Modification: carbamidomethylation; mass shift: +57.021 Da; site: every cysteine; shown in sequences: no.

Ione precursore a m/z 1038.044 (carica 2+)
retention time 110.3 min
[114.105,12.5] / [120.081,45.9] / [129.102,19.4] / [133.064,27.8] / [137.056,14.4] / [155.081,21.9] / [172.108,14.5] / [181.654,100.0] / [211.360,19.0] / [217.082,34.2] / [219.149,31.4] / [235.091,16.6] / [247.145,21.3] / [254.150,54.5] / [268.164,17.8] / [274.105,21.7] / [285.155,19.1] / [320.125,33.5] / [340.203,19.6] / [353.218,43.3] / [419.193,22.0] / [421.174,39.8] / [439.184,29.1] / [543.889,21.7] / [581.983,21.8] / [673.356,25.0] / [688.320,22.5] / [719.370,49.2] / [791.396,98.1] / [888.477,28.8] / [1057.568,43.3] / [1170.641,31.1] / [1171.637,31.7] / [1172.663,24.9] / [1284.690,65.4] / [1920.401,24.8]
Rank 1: IKQSFDPAGILNPGVVFGDT
P(correct): 90%
PTMs: none
Formula: C95H147N23O29
Bonds covered: 6 of 19
Protein's organism: Mycobacterium tuberculosis
Observed mass: 2074.073 Da
Residues whose order the peaks leave open: I1-D6, P7-I10, P13-V16, F17-G18, D19-T20
Assigned peaks:
* 235.09 = y2
* 439.18 = y4
* 791.40 = y8
* 719.37 = b6
* 1057.57 = b10
* 1170.64 = b11
* 1284.69 = b12
* 217.08 = y2-H2O
* 274.11 = y3-H2O
* 421.17 = y4-H2O
* 353.22 = b3-NH3
* 155.08 = PG internal
* 219.15 = VF-CO internal
* 247.15 = VF internal
* 254.15 = PGV internal
* 320.13 = FGD internal
* 419.19 = VFGD internal
* 120.08 = F immonium
* 1171.64 = b11 13C

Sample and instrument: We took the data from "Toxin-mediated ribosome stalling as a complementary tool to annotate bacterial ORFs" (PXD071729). Sample species: Mycobacterium tuberculosis H37Rv. Cultures induced with anhydrotetracycline 36 h, labelled with azidohomoalanine 12 h; newly synthesized proteins captured on alkyne click-chemistry resin, on-column trypsin digestion; label-free LC-MS/MS on Orbitrap Eclipse. Proteolysis: trypsin. Recorded on Orbitrap Eclipse.